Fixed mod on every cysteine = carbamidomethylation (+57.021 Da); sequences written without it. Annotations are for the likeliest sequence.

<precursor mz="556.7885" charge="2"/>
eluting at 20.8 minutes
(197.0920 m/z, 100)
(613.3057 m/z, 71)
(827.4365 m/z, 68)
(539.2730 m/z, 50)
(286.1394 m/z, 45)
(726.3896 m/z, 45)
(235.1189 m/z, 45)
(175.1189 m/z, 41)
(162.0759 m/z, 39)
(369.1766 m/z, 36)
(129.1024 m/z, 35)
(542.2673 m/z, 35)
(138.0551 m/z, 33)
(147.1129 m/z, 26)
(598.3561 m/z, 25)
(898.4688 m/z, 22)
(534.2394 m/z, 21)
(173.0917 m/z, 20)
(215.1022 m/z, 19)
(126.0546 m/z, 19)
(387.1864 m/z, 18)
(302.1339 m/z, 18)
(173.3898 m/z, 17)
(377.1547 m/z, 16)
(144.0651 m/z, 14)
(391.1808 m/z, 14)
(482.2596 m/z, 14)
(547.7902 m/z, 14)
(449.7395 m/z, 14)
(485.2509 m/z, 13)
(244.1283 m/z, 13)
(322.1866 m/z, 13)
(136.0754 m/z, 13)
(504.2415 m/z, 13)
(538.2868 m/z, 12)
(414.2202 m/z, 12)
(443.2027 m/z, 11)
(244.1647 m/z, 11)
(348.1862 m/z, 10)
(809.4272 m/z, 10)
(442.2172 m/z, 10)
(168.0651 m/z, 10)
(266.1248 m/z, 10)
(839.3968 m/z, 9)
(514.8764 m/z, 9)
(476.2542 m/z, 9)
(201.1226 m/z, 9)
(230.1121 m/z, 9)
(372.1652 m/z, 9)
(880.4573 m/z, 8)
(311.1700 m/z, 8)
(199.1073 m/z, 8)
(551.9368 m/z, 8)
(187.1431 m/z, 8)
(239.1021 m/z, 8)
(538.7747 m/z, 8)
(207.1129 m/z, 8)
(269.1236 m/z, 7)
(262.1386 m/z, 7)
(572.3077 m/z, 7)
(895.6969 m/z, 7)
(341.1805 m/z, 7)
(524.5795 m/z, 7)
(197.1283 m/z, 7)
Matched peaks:
y1	147.1129
y3	348.1862
y4	485.2509
y5	542.2673
y6	613.3057
y7	726.3896
y8	827.4365
y8++	414.2202
y9	898.4688
y9++	449.7395
b1	144.0651
b2	215.1022
b3	286.1394
b4	387.1864
y1-H2O	129.1024
y2-NH3	244.1283
y8-H2O	809.4272
y9-H2O	880.4573
y10-H2O++	476.2542
b2-H2O	197.0920
b4-H2O	369.1766
b5-H2O	482.2596
int AT	173.0917
int AGH	266.1248
Sequence: (+42.01)-TAATIAGHSNK (firm)
Modified residues: acetylation on the N-terminus
Molecular formula: C46H77N15O17
Matched intensity: 53%
Backbone bonds with an ion: 9 of 10
Precursor neutral mass: 1111.562 Da
Order taken from the database: S9-N10

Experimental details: Conditions of this sample: organism: human gut microbiota; material: fecal microbes (stool). The protease used was trypsin. MS2 spectra: HCD, acquired on Orbitrap Fusion.